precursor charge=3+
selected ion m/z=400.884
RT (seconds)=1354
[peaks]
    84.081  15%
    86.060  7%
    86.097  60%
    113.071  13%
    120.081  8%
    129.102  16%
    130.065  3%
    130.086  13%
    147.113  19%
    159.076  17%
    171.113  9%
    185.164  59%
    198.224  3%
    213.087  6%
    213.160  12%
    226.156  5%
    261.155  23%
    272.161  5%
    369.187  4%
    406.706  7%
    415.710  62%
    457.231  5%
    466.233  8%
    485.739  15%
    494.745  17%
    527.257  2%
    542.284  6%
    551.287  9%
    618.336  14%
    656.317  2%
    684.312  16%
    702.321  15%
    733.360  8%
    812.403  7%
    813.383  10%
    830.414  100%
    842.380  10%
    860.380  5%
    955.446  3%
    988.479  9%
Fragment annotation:
147.113: y(1)
618.336: y(4)
733.360: y(5)
830.414: y(6)
415.710: y(6)++
466.233: y(7)++
988.479: y(8)
494.745: y(8)++
551.287: y(9)++
213.160: b(2)
129.102: y(1)-H2O
130.086: y(1)-NH3
812.403: y(6)-H2O
813.383: y(6)-NH3
406.706: y(6)-H2O++
457.231: y(7)-H2O++
485.739: y(8)-H2O++
542.284: y(9)-H2O++
185.164: a(2)
159.076: GT internal
171.113: LG internal
213.087: PD internal
272.161: LGT internal
369.187: PDR internal
684.312: PDRWE internal
84.081: immonium K-NH3
86.097: immonium L/I
Candidates, best first:
#1 VLGTPDRWEK (confidence 99%)
Modified residues: none
Molecular formula: C54H85N15O16
Monoisotopic mass: 1199.6299 Da
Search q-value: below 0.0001

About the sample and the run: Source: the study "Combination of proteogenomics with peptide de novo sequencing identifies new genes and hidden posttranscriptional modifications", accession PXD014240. The origin of the sample is Sordaria macrospora. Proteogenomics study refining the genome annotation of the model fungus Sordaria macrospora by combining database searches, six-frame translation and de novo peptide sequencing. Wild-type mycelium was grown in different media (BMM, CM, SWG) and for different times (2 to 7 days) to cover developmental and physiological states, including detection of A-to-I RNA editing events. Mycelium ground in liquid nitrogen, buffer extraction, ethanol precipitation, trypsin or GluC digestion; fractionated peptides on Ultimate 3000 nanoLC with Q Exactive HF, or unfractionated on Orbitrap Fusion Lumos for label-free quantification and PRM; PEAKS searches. Sample conditions: strain: R19027 (wild type); genotype: wild type; genome: PRJNA391581; material: mycelium; time: 7 days; medium: BMM liquid medium; method: trypsin digestion, pH 8. Protein cleavage by trypsin.